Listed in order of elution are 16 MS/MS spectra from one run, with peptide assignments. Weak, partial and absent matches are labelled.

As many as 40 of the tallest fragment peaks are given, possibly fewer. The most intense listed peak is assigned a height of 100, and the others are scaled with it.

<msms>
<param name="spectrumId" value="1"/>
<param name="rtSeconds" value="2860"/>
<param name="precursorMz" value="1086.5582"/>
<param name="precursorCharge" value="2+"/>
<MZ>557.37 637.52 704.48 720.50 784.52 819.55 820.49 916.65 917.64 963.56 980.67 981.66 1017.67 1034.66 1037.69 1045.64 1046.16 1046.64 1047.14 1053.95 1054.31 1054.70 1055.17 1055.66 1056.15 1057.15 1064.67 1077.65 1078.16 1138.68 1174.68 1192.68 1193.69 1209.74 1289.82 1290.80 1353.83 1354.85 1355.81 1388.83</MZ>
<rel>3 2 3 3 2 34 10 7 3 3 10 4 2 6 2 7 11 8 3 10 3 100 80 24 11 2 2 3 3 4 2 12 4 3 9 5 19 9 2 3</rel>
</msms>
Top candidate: [+229.1629]-NVNFN[+0.9840]GSAGTPVM[+15.9949]FNK[+229.1629]
Confidence: confident
Mods: a TMT 6/10/11-plex tag on the N-terminus, deamidation on N5, oxidation on M13 and a TMT 6/10/11-plex tag on K16
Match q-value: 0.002
Species: Mus musculus
Peaks accounted for: 637.52 is y3; 784.52 is y4; 980.67 is y6; 1138.68 is y8; 1209.74 is y9; 1353.83 is y11; 557.37 is b3; 704.48 is b4; 819.55 is b5; 963.56 is b7; 1034.66 is b8; 1192.68 is b10; 1289.82 is b11; 1388.83 is b12; 1064.67 is y7-NH3; 1017.67 is b8-NH3; 1174.68 is b10-H2O; 1077.65 is p-H2O++; 820.49 is b5 isotope; 981.66 is y6 isotope; 1193.69 is b10 isotope; 1290.80 is b11 isotope; 1354.85 is y11 isotope

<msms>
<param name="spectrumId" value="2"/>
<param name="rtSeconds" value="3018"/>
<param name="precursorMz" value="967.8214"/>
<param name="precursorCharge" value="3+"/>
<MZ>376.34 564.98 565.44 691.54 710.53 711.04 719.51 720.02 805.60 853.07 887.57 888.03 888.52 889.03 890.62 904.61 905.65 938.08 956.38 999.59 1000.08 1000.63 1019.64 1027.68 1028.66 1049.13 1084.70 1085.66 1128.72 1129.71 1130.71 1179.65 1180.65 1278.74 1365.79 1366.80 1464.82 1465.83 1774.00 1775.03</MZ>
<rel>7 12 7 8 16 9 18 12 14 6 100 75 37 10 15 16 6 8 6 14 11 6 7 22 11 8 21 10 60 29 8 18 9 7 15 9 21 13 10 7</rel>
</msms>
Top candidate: [+229.1629]-LNQASFHTPPN[+0.9840]VSVC[+57.0215]DVNWEK[+229.1629]
Confidence: fairly confident
Mods: a TMT 6/10/11-plex tag on the N-terminus, deamidation on N11, carbamidomethylation on C15 and a TMT 6/10/11-plex tag on K21
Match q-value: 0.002
Species: Mus musculus
Peaks accounted for: 376.34 is y1; 691.54 is y3; 805.60 is y4; 904.61 is y5; 1019.64 is y6; 1179.65 is y7; 1278.74 is y8; 1365.79 is y9; 1464.82 is y10; 1774.00 is y13; 887.57 is y13++; 938.08 is y14++; 890.62 is b6; 1027.68 is b7; 1128.72 is b8; 564.98 is b8++; 719.51 is b11++; 999.59 is b16++; 1049.13 is b17++; 710.53 is b11-H2O++; 853.07 is b14-H2O++; 905.65 is y5 isotope; 1028.66 is b7 isotope; 1129.71 is b8 isotope; 1180.65 is y7 isotope; 1366.80 is y9 isotope; 1465.83 is y10 isotope; 1775.03 is y13 isotope

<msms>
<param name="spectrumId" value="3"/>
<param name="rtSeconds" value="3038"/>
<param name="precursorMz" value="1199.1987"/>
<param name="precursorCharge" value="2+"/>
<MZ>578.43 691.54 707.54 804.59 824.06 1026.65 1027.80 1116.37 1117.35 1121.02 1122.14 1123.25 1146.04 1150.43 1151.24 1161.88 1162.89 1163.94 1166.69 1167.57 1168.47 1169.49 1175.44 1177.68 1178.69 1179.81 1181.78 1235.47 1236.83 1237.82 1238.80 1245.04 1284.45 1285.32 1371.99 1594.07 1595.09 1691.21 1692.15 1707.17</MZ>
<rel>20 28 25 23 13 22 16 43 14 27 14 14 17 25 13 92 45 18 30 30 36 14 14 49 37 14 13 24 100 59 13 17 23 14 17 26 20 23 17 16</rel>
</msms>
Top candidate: [+229.1629]-NYAIIK[+229.1629]PIGFN[+0.9840]ETTK[+229.1629]
Confidence: confident
Mods: a TMT 6/10/11-plex tag on the N-terminus, a TMT 6/10/11-plex tag on K6, deamidation on N11 and a TMT 6/10/11-plex tag on K15
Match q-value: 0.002
Species: Mus musculus
Peaks accounted for: 707.54 is y4; 1026.65 is y7; 1236.83 is y9; 1594.07 is y10; 1707.17 is y11; 691.54 is b4; 804.59 is b5; 1161.88 is b6; 1371.99 is b8; 1691.21 is b11; 578.43 is b3 or y3; 1027.80 is y7 isotope; 1162.89 is b6 isotope; 1237.82 is y9 isotope; 1595.09 is y10 isotope; 1692.15 is b11 isotope

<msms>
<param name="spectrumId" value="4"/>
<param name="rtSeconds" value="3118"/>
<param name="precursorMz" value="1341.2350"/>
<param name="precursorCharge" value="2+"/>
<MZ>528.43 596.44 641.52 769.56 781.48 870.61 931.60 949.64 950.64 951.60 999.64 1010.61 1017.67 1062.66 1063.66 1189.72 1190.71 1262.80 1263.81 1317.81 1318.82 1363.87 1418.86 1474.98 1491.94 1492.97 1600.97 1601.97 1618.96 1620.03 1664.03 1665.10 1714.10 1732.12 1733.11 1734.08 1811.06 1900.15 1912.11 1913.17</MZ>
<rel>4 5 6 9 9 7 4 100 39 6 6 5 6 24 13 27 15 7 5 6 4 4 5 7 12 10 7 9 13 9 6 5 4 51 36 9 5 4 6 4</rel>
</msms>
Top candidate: [+229.1629]-QVALQTFGN[+0.9840]QTSIIPAGGAGYK[+229.1629] picked at isotope +1
Confidence: fairly confident
Mods: a TMT 6/10/11-plex tag on the N-terminus, deamidation on N9 and a TMT 6/10/11-plex tag on K22
Species: Mus musculus
Peaks accounted for: 596.44 is y3; 781.48 is y6; 949.64 is y8; 1062.66 is y9; 1262.80 is y11; 1363.87 is y12; 1491.94 is y13; 1664.03 is y15; 1912.11 is y17; 528.43 is b3; 641.52 is b4; 769.56 is b5; 870.61 is b6; 1017.67 is b7; 1189.72 is b9; 1317.81 is b10; 1418.86 is b11; 1618.96 is b13; 1732.12 is b14; 1900.15 is b16; 931.60 is y8-H2O; 1474.98 is y13-NH3; 999.64 is b7-H2O; 1600.97 is b13-H2O; 1601.97 is b13-NH3; 1714.10 is b14-H2O; 950.64 is y8 isotope; 1063.66 is y9 isotope; 1190.71 is b9 isotope; 1263.81 is y11 isotope; 1318.82 is b10 isotope; 1492.97 is y13 isotope; 1620.03 is b13 isotope; 1665.10 is y15 isotope; 1733.11 is b14 isotope; 1913.17 is y17 isotope

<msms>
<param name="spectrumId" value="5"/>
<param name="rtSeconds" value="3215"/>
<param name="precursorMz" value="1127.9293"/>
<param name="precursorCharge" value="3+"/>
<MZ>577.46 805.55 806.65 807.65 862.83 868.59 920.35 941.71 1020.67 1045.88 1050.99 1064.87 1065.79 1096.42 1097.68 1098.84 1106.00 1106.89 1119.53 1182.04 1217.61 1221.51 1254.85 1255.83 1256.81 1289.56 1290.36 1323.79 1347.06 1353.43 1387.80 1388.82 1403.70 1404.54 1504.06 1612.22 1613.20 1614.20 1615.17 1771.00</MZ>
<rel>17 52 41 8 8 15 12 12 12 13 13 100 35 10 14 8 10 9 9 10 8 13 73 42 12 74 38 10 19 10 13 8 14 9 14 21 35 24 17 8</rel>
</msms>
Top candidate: [+229.1629]-FAEIN[+0.9840]GSALC[+57.0215]SYNIK[+229.1629]PSEYTLTSK[+229.1629]
Confidence: leaning
Lower-ranked matches: [+229.1629]-FAEINGSALC[+57.0215]SYN[+0.9840]IK[+229.1629]PSEYTLTSK[+229.1629] - doubtful
Species: Mus musculus
Peaks accounted for (first sequence): 941.71 is y6; 1254.85 is y9; 1612.22 is y10; 920.35 is y12++; 1182.04 is y16++; 1217.61 is y17++; 1289.56 is y19++; 1347.06 is y20++; 1403.70 is y21++; 577.46 is b3; 805.55 is b5; 1020.67 is b8; 1771.00 is b14; 1064.87 is b15++; 1221.51 is b18++; 1353.43 is b20++; 1504.06 is b23++; 1255.83 is y9 isotope

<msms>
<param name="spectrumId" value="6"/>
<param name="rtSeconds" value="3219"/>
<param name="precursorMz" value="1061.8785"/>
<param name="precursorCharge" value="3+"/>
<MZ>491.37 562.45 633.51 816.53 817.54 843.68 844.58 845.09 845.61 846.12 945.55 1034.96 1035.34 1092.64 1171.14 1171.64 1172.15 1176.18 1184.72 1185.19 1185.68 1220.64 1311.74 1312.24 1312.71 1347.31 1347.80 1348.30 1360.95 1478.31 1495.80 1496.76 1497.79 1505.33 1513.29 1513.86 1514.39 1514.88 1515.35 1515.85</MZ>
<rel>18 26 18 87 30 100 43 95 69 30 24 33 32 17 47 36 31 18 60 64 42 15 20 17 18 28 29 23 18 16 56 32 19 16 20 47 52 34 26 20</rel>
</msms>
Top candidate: [+229.1629]-TC[+57.0215]PLDEFQC[+57.0215]N[+0.9840]NTLC[+57.0215]K[+229.1629]PLAWK[+229.1629]
Confidence: fairly confident
Lower-ranked matches: [+229.1629]-TC[+57.0215]PLDEFQC[+57.0215]NN[+0.9840]TLC[+57.0215]K[+229.1629]PLAWK[+229.1629] - doubtful
Mods: a TMT 6/10/11-plex tag on the N-terminus, carbamidomethylation on C2, carbamidomethylation on C9, deamidation on N10, carbamidomethylation on C14, a TMT 6/10/11-plex tag on K15 and a TMT 6/10/11-plex tag on K20
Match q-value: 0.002
Species: Mus musculus
Peaks accounted for (first sequence): 562.45 is y2; 633.51 is y3; 843.68 is y5; 1360.95 is y7; 845.09 is y10++; 1184.72 is y15++; 1347.31 is y18++; 491.37 is b2; 816.53 is b5; 945.55 is b6; 1092.64 is b7; 1220.64 is b8; 1495.80 is b10; 1171.14 is b15++; 1311.74 is b18++; 817.54 is b5 isotope; 844.58 is y5 isotope; 1496.76 is b10 isotope

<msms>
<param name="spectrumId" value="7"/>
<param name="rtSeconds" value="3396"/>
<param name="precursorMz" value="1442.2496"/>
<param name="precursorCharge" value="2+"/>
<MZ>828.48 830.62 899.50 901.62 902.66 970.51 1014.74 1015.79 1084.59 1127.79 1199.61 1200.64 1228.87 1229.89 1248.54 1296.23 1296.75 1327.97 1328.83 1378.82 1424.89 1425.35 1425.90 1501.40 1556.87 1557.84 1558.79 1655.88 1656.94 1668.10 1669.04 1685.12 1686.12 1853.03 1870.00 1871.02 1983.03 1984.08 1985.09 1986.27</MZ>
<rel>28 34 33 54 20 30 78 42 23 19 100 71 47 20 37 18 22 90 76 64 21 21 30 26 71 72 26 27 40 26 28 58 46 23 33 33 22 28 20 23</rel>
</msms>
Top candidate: [+229.1629]-YFC[+57.0215]QAANDQNN[+0.9840]VTILANLQVK[+229.1629]
Confidence: leaning
Lower-ranked matches: [+229.1629]-YFC[+57.0215]QAANDQ[+0.9840]NNVTILANLQVK[+229.1629] - doubtful; [+229.1629]-YFC[+57.0215]QAANDQN[+0.9840]NVTILANLQVK[+229.1629] - doubtful
Peaks accounted for (first sequence): 830.62 is y5; 901.62 is y6; 1014.74 is y7; 1127.79 is y8; 1228.87 is y9; 1327.97 is y10; 1685.12 is y13; 828.48 is b4; 899.50 is b5; 970.51 is b6; 1084.59 is b7; 1199.61 is b8; 1655.88 is b12; 1870.00 is b14; 1983.03 is b15; 1425.90 is y11-NH3; 1668.10 is y13-NH3; 1853.03 is b14-NH3; 1556.87 is y12 or b11; 902.66 is y6 isotope; 1015.79 is y7 isotope; 1200.64 is b8 isotope; 1229.89 is y9 isotope; 1328.83 is y10 isotope; 1669.04 is y13-NH3 isotope; 1686.12 is y13 isotope; 1871.02 is b14 isotope; 1984.08 is b15 isotope

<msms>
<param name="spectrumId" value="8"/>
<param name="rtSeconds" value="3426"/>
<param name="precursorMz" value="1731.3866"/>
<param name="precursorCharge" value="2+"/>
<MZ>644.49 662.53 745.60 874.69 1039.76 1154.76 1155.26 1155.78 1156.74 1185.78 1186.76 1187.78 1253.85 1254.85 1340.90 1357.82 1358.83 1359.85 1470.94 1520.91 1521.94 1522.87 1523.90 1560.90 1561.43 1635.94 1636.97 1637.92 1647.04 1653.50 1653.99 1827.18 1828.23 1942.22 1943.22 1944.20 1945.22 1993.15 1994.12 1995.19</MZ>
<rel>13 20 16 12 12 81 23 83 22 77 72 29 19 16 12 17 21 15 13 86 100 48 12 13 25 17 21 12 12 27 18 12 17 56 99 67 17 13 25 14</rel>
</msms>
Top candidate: [+229.1629]-ISTLTFFN[+0.9840]VSEK[+229.1629]DYGN[+0.9840]YTC[+57.0215]VATNK[+229.1629]
Confidence: fairly confident
Lower-ranked matches: [+229.1629]-ISTLTFFN[+0.9840]VSEK[+229.1629]DYGNYTC[+57.0215]VATN[+0.9840]K[+229.1629] - doubtful
Mods: a TMT 6/10/11-plex tag on the N-terminus, deamidation on N8, a TMT 6/10/11-plex tag on K12, deamidation on N16, carbamidomethylation on C19 and a TMT 6/10/11-plex tag on K24
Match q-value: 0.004
Species: Mus musculus
Peaks accounted for (first sequence): 662.53 is y4; 1185.78 is y8; 1357.82 is y10; 1520.91 is y11; 1635.94 is y12; 1993.15 is y13; 745.60 is b5; 1039.76 is b7; 1154.76 is b8; 1253.85 is b9; 1340.90 is b10; 1827.18 is b12; 1942.22 is b13; 874.69 is b6-H2O; 644.49 is b4 or y4-H2O; 1186.76 is y8 isotope; 1254.85 is b9 isotope; 1521.94 is y11 isotope; 1636.97 is y12 isotope

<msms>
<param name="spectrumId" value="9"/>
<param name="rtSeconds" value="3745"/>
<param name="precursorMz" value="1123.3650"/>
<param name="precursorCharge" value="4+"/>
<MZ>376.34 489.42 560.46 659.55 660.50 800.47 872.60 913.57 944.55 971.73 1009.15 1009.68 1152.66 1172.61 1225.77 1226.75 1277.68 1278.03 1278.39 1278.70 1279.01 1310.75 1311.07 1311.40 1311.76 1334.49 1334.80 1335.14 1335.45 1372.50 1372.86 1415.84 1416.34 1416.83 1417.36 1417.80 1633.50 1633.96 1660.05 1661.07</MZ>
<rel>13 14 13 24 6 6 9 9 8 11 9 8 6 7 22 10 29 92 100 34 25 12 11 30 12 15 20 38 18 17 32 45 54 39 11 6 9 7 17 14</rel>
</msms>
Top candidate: [+229.1629]-NNEGGVIAQLPSDVTSFN[+0.9840]QTGLK[+229.1629]PGEEYIVNVVALK[+229.1629] picked at isotope +1
Confidence: leaning
Lower-ranked matches: [+229.1629]-NNEGGVIAQ[+0.9840]LPSDVTSFNQTGLK[+229.1629]PGEEYIVNVVALK[+229.1629] picked at isotope +1 - doubtful
Peaks accounted for (first sequence): 376.34 is y1; 489.42 is y2; 560.46 is y3; 659.55 is y4; 872.60 is y6; 971.73 is y7; 1660.05 is y13; 1009.15 is y14++; 800.47 is b6; 913.57 is b7; 1225.77 is b10; 1415.84 is b23++; 660.50 is y4 isotope; 1226.75 is b10 isotope; 1661.07 is y13 isotope

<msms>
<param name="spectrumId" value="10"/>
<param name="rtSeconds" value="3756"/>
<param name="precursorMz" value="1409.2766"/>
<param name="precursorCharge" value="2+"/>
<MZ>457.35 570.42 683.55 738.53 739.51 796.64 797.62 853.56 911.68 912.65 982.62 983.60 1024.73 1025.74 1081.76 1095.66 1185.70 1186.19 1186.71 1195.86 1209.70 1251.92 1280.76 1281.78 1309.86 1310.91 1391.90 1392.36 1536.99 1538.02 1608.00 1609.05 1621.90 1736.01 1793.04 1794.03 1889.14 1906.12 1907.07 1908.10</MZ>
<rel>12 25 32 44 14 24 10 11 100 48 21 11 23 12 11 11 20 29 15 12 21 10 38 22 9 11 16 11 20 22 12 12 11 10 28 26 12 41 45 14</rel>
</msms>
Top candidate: [+229.1629]-NLILLDLGNNNIANIEN[+0.9840]NTFK[+229.1629] picked at isotope +1
Confidence: fairly confident
Mods: a TMT 6/10/11-plex tag on the N-terminus, deamidation on N17 and a TMT 6/10/11-plex tag on K21
Species: Mus musculus
Peaks accounted for: 738.53 is y4; 853.56 is y5; 982.62 is y6; 1095.66 is y7; 1209.70 is y8; 1280.76 is y9; 1621.90 is y12; 1736.01 is y13; 1793.04 is y14; 1906.12 is y15; 457.35 is b2; 570.42 is b3; 683.55 is b4; 796.64 is b5; 911.68 is b6; 1024.73 is b7; 1081.76 is b8; 1195.86 is b9; 1309.86 is b10; 1536.99 is b12; 1608.00 is b13; 1889.14 is y15-NH3; 739.51 is y4 isotope; 797.62 is b5 isotope; 912.65 is b6 isotope; 983.60 is y6 isotope; 1025.74 is b7 isotope; 1281.78 is y9 isotope; 1538.02 is b12 isotope; 1609.05 is b13 isotope; 1794.03 is y14 isotope; 1907.07 is y15 isotope

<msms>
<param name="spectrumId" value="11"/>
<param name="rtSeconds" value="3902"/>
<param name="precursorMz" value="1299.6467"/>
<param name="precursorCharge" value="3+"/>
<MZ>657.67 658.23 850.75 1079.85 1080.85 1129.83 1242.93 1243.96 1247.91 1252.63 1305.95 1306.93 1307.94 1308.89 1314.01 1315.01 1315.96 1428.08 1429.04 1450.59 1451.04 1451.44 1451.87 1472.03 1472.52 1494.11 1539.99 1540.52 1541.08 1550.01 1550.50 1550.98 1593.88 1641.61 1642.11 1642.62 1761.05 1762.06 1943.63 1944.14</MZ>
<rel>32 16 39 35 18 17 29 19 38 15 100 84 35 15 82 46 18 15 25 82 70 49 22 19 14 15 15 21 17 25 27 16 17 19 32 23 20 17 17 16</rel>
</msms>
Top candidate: [+229.1629]-QSIVNATAN[+0.9840]LGQSVTLVC[+57.0215]DADGFPEPTMSWTK[+229.1629]
Confidence: doubtful
Lower-ranked matches: [+229.1629]-QSIVN[+0.9840]ATANLGQSVTLVC[+57.0215]DADGFPEPTMSWTK[+229.1629] - doubtful; [+229.1629]-Q[+0.9840]SIVNATANLGQSVTLVC[+57.0215]DADGFPEPTMSWTK[+229.1629] - doubtful
Peaks accounted for (first sequence): 1079.85 is y7; 1305.95 is y9; 657.67 is b4; 1129.83 is b9; 1242.93 is b10; 1428.08 is b12; 1080.85 is y7 isotope; 1243.96 is b10 isotope; 1306.93 is y9 isotope

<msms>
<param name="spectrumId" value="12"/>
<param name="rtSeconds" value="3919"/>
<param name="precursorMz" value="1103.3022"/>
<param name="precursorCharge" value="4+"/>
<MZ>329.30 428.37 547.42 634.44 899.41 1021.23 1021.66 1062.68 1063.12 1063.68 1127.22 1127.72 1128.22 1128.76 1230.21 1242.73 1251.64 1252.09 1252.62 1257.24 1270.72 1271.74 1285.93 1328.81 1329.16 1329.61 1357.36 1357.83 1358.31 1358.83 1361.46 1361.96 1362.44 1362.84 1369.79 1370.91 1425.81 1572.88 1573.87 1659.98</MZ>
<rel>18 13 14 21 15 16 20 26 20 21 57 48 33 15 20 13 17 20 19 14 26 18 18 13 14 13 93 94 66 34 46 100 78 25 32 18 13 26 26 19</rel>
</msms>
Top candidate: [+229.1629]-K[+229.1629]LEPSN[+0.9840]MGNLSFSC[+57.0215]VEPYTVPVFFN[+0.9840]ATSYLEVPGR
Confidence: doubtful
Lower-ranked matches: [+229.1629]-K[+229.1629]LEPSNMGN[+0.9840]LSFSC[+57.0215]VEPYTVPVFFN[+0.9840]ATSYLEVPGR - doubtful; [+229.1629]-K[+229.1629]LEPSN[+0.9840]MGN[+0.9840]LSFSC[+57.0215]VEPYTVPVFFNATSYLEVPGR - doubtful
Peaks accounted for (first sequence): 329.30 is y3; 428.37 is y4; 1021.66 is y9; 1062.68 is b15++; 1127.22 is b16++; 1257.24 is b18++; 1357.36 is b20++; 1659.98 is b25++; 1242.73 is b7-NH3

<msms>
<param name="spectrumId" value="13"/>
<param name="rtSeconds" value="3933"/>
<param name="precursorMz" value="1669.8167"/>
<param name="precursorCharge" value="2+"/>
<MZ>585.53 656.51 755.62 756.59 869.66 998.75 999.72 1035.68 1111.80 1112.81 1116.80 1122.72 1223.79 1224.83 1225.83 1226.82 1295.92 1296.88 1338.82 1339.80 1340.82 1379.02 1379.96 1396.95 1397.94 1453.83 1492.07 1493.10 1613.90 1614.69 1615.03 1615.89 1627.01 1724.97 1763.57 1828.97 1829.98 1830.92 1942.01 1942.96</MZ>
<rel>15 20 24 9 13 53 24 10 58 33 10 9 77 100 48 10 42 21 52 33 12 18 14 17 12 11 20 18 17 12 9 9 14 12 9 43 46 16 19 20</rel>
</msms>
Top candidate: [+229.1629]-NIQAVNEIIATLSQC[+57.0215]N[+0.9840]DTSSAAMVQC[+57.0215]LR picked at isotope +1
Confidence: fairly confident
Mods: a TMT 6/10/11-plex tag on the N-terminus, carbamidomethylation on C15, deamidation on N16 and carbamidomethylation on C26
Species: Mus musculus
Peaks accounted for: 1035.68 is y9; 1122.72 is y10; 1223.79 is y11; 1338.82 is y12; 1453.83 is y13; 1613.90 is y14; 1828.97 is y16; 1942.01 is y17; 585.53 is b3; 656.51 is b4; 755.62 is b5; 869.66 is b6; 998.75 is b7; 1111.80 is b8; 1224.83 is b9; 1295.92 is b10; 1396.95 is b11; 1379.02 is b11-H2O; 1492.07 is b12-H2O; 756.59 is b5 isotope; 999.72 is b7 isotope; 1112.81 is b8 isotope; 1225.83 is b9 isotope; 1296.88 is b10 isotope; 1339.80 is y12 isotope; 1397.94 is b11 isotope; 1829.98 is y16 isotope; 1942.96 is y17 isotope

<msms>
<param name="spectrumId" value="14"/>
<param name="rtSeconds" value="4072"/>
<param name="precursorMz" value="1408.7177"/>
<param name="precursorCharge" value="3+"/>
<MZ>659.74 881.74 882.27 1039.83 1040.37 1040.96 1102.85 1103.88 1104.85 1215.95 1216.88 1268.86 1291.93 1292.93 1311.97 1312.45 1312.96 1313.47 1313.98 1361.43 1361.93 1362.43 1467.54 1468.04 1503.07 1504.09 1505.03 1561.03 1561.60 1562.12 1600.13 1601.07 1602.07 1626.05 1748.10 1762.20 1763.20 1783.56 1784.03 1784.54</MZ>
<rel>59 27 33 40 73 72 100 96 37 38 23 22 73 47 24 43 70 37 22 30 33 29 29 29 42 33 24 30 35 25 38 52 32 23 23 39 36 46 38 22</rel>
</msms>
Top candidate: none found

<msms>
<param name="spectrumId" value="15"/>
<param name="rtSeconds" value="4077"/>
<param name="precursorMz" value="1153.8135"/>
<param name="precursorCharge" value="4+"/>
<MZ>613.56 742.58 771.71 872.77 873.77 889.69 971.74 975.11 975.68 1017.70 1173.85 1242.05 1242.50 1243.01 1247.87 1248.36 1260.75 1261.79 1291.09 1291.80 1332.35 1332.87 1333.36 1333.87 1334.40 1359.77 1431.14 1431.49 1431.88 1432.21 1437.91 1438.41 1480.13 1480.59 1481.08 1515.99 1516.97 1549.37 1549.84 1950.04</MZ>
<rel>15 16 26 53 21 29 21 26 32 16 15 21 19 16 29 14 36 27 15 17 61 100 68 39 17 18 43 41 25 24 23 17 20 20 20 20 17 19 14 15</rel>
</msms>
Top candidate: [+229.1629]-LTIVDTPGFGDAVNN[+0.9840]SEC[+57.0215]WK[+229.1629]PITDYVDQQFEQYFR
Confidence: doubtful
Lower-ranked matches: [+229.1629]-LTIVDTPGFGDAVN[+0.9840]NSEC[+57.0215]WK[+229.1629]PITDYVDQQFEQYFR - doubtful; [+229.1629]-LTIVDTPGFGDAVNNSEC[+57.0215]WK[+229.1629]PITDYVDQQFEQYFR picked at isotope +1 - doubtful; [+229.1629]-LTIVDTPGFGDAVNNSEC[+57.0215]WK[+229.1629]PITDYVDQ[+0.9840]QFEQYFR - doubtful
Peaks accounted for (first sequence): 613.56 is y4; 742.58 is y5; 889.69 is y6; 1017.70 is y7; 1260.75 is y9; 1359.77 is y10; 975.11 is y15++; 1549.37 is y22++; 1247.87 is y29+++; 771.71 is b5; 872.77 is b6; 1173.85 is b9; 1515.99 is b13; 1332.87 is b20++; 1437.91 is b22++; 873.77 is b6 isotope; 1261.79 is y9 isotope; 1516.97 is b13 isotope

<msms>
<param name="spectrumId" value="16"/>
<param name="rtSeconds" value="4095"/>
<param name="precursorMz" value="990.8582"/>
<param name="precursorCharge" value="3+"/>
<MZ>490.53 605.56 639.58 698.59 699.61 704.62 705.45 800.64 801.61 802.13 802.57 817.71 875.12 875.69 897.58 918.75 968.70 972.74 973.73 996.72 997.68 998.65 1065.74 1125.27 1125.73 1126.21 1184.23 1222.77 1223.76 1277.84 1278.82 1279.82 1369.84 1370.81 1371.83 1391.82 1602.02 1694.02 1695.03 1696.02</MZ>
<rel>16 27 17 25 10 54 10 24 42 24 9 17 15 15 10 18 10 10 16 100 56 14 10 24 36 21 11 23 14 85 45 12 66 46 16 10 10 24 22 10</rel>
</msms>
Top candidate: [+229.1629]-FFFEPVPEFPLNPN[+0.9840]FTIVDNK[+229.1629]
Confidence: fairly confident
Mods: a TMT 6/10/11-plex tag on the N-terminus, deamidation on N14 and a TMT 6/10/11-plex tag on K21
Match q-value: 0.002
Species: Mus musculus
Peaks accounted for: 490.53 is y2; 605.56 is y3; 704.62 is y4; 817.71 is y5; 918.75 is y6; 1277.84 is y9; 639.58 is y9++; 1391.82 is y10; 1602.02 is y12; 801.61 is y12++; 875.12 is y13++; 800.64 is b4; 897.58 is b5; 996.72 is b6; 1222.77 is b8; 1369.84 is b9; 1694.02 is b12; 1125.27 is b17-H2O++; 968.70 is a6; 1065.74 is y7 or a7; 705.45 is y4 isotope; 997.68 is b6 isotope; 1223.76 is b8 isotope; 1278.82 is y9 isotope; 1370.81 is b9 isotope; 1695.03 is b12 isotope

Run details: Species: Mus musculus. Cortex lysed in SDS, S-trap tryptic digestion, N-glycopeptide enrichment by HILIC and multi-lectin (ConA, WGA, RCA120), PNGase F deglycosylation, TMT 10-plex labelling, high-pH fractionation into 15 fractions, Orbitrap Fusion Lumos LC-MS/MS. Experimental condition: material: cerebral cortex; time: adult; extract: N-glycopeptides (HILIC and multi-lectin enrichment, PNGase F deglycosylated); fraction: 13. Digestion protease: trypsin. MS/MS on Orbitrap Fusion Lumos, fragmentation by CID. Low-resolution MS/MS; allow 0.5 m/z on fragment masses.